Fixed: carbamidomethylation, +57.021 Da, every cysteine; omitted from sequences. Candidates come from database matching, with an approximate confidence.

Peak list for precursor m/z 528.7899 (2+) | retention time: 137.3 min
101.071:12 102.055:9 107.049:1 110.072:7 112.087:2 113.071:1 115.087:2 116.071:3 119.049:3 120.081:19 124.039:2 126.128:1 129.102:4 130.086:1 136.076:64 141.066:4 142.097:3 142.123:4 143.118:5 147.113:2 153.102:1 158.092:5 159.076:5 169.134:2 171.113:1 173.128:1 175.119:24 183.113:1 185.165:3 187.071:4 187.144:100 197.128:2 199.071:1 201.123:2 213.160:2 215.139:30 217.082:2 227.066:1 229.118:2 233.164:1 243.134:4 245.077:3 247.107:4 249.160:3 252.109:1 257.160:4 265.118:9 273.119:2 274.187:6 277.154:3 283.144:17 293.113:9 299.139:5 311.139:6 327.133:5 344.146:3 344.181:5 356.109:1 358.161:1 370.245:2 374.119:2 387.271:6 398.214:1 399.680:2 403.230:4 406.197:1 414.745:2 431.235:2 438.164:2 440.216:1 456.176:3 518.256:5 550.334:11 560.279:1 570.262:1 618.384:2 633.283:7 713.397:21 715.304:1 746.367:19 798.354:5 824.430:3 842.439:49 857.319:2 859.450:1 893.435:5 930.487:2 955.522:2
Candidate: TLEYYLVR
Est. probability: 99%
Not ruled out: n/a
Elemental formula: C50H77N11O14
Monoisotopic mass: 1055.5651 Da
Precursor error: +0.1 ppm
Matched intensity: 66%
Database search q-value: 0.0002
Protein: BMA-TLN-1, isoform a (bma-tln-1, A0A0J9Y905)
Organism: Brugia malayi
Neutral mass: 1055.565 Da
Peaks accounted for: {"immonium E": 102.06, "immonium R-NH3": 112.09, "immonium Y": 136.08, "y1-NH3": 158.09, "y1": 175.12, "internal LV-CO": 185.17, "a2": 187.14, "b2-H2O": 197.13, "internal LV": 213.16, "b2": 215.14, "internal LE": 243.13, "internal YL-CO": 249.16, "y2-NH3": 257.16, "internal EY-CO": 265.12, "y2": 274.19, "internal YL": 277.15, "internal EY": 293.11, "internal YY-CO": 299.14, "internal YY": 327.13, "b3": 344.18, "y3-NH3": 370.25, "y3": 387.27, "internal LEY": 406.20, "internal EYY-H2O": 438.16, "internal YYL": 440.22, "internal EYY": 456.18, "y4": 550.33, "y5": 713.40, "y6-H2O": 824.43, "y6": 842.44, "y7": 955.52}

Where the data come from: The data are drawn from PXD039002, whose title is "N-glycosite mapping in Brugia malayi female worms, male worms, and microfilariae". The sample was sourced from Brugia malayi. Sample conditions: material: whole worms; time: adult male; treatment: PNGase F deglycosylation in 18O water; extract: total tryptic peptides (no enrichment). The sample was digested using trypsin. Tandem mass spectra were obtained on Q Exactive.